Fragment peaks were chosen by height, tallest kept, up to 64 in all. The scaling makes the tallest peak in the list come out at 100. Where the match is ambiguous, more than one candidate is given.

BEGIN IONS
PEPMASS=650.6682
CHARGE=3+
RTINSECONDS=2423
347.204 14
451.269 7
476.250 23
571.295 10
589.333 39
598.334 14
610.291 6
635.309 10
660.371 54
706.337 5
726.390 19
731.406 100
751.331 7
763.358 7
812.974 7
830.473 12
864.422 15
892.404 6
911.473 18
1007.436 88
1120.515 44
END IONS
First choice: [Formyl]-EVTGAKYDDLVAAIETAR
Probability: 25%
Next best: EVT[Formyl]GAKYDDLVAAIETAR (10%); something else (65%)
Too few site-determining ions to place the modification firmly.
Observed mass: 1948.983 Da
Marked peaks (top candidate):
347.204 y3
476.250 y4
589.333 y5
610.291 b11++
660.371 y6
731.406 y7
830.473 y8
892.404 b8
1007.436 b9
1120.515 b10

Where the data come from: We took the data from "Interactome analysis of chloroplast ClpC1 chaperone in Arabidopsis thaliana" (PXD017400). This sample is of Arabidopsis thaliana origin. Experimental condition: material: rosette leaf, StrepTactin affinity eluate. Digestion enzyme: trypsin. Mass spectrometer used: Q Exactive.